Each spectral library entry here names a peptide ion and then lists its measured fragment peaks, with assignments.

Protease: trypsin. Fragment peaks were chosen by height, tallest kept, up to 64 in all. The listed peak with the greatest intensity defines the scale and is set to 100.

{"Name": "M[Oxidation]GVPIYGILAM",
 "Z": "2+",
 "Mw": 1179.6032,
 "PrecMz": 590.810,
 "m_z": [104.052,110.072,120.080,123.080,125.078,129.100,130.059,133.086,136.075,150.058,157.135,159.092,166.085,170.117,173.117,175.105,185.158,187.123,197.130,199.071,201.124,203.018,205.064,211.145,213.160,221.095,229.124,240.134,255.136,262.140,272.172,285.183,293.187,294.183,299.169,304.133,309.204,354.211,367.682,369.222,398.239,431.232,445.216,457.251,463.238,470.255,473.217,481.253,491.224,498.252,509.241,516.280,519.225,526.244,537.231,544.255,556.343,573.284,645.377,734.351,755.411,847.445,854.473,967.563],
 "abundance": [10,23,69,11,18,34,21,19,62,54,21,15,14,35,24,20,100,21,10,10,23,28,20,9,39,41,10,15,11,10,10,21,27,13,12,35,11,10,14,22,16,21,11,10,16,15,26,13,44,42,14,18,32,24,17,24,15,23,10,51,19,46,17,43],
 "assignment": ["immonium M","","","","","","","","immonium Y","y1","","","","","","","","","","","","","b2","","","y2","","b3-64","","","","","","","","b3","","","","","","int(PIYG)","","","","","","","","","","","","","","","","","","b7","","b8","","b10-64"]}
ID confidence: 0.99

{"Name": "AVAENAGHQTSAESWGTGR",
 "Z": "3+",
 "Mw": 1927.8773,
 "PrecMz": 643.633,
 "m_z": [110.071,120.078,127.079,129.100,136.073,143.115,147.105,159.087,175.119,195.093,201.108,217.115,226.114,234.144,239.116,242.137,244.137,300.127,314.171,323.136,390.211,511.274,517.320,547.372,552.260,559.317,576.292,625.317,663.324,679.356,683.354,743.351,754.396,760.339,780.359,792.358,798.378,814.411,816.390,825.435,863.403,871.400,915.451,927.516,934.456,935.441,938.514,943.477,950.435,953.451,970.474,1021.557,1047.549,1051.483,1085.529,1148.597,1162.525,1179.538,1265.604,1267.648,1316.604,1669.722,1687.766,1758.785],
 "abundance": [100,10,13,52,8,65,15,8,9,11,11,28,11,15,23,7,11,9,52,7,13,39,19,7,7,8,10,10,17,10,13,17,13,13,9,14,21,9,20,18,11,13,8,36,14,12,8,7,19,29,17,14,22,28,8,17,7,23,8,36,9,15,7,29],
 "assignment": ["immonium H","","","","","","","","y1","","","","","","","","","","","","y4","","","","","","y5","","y6","","","","","","","","","","","","y8","","","","","","","","y9","","","","","y10","","","y11-17","y11","","","y12","y16-18","","y17"]}
ID confidence: 0.99

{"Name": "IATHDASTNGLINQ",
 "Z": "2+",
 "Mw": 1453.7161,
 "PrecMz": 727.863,
 "m_z": [103.131,110.072,116.058,120.081,127.086,129.096,130.051,133.061,136.073,145.080,147.084,159.084,169.133,171.090,175.112,183.130,187.094,189.088,195.102,199.109,217.105,228.140,232.142,234.110,242.142,244.104,249.098,254.139,261.120,267.112,285.192,286.134,314.171,325.167,345.218,357.181,374.206,458.253,538.265,609.302,663.358,696.331,710.356,779.375,797.382,932.463,951.412,956.514,968.438,1036.519,1053.531,1053.564,1064.506,1081.519,1088.473,1169.579,1177.597,1187.562,1355.675,1374.745,1435.707,1661.832],
 "abundance": [6,37,9,23,20,91,33,13,13,6,77,10,10,35,18,8,13,6,5,18,15,13,7,7,16,75,12,7,81,19,15,11,12,7,9,11,9,31,18,32,23,23,25,17,14,12,20,18,85,13,37,20,27,100,27,12,11,15,21,21,15,17],
 "assignment": ["","immonium H","","","","","y1-17","","","","","","","","","","","","","","","","","","","","","","y2","","","","","","","y3-17","y3","","b5","b6","","b7","","b8-18","b8","","b10-17","","b10","","a11","","b11-17","b11","","","b12-17","","","","",""]}
ID confidence: 0.99

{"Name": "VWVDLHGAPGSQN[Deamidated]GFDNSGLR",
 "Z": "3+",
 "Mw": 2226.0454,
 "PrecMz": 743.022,
 "m_z": [101.071,110.071,120.080,130.069,132.081,136.075,155.081,159.091,175.119,187.086,253.164,258.160,261.156,266.125,286.155,345.225,370.173,379.209,428.287,432.257,437.252,465.245,485.206,494.234,522.270,545.750,546.304,565.309,593.304,651.322,661.325,684.348,747.383,750.396,779.383,808.392,850.456,865.416,878.452,934.453,962.442,980.443,1032.527,1091.479,1101.548,1108.504,1119.561,1195.541,1252.555,1331.590,1331.594,1349.608,1420.658,1459.642,1467.776,1477.665,1485.805,1596.712,1613.782,1727.820,1842.833,1941.906,2109.974,2127.984],
 "abundance": [9,13,15,5,9,6,5,12,8,20,55,35,6,6,39,6,6,5,11,9,6,7,9,12,9,13,32,7,31,5,35,5,5,11,16,32,12,66,50,9,23,100,9,12,11,9,10,6,11,9,14,76,7,6,6,15,27,5,21,10,10,29,6,11],
 "assignment": ["immonium Q","immonium H","immonium F","","","","int(PG)","immonium W","y1","","","a2","","int(HGA)","b2","y3","int(PGSQ)","int(LHGA)","","y4","","int(VDLH)","","","","y10-18^2+","y5","","","","y6","","","b6","","y7","a8","y8","b8","","y9-18","y9","b10","y10-17","b11-18","y10","b11","y11","y12","","y13-18","y13","y14","","","y15","","y16-18","","y17","y18","y19","y20-18","y20"]}
ID confidence: 0.99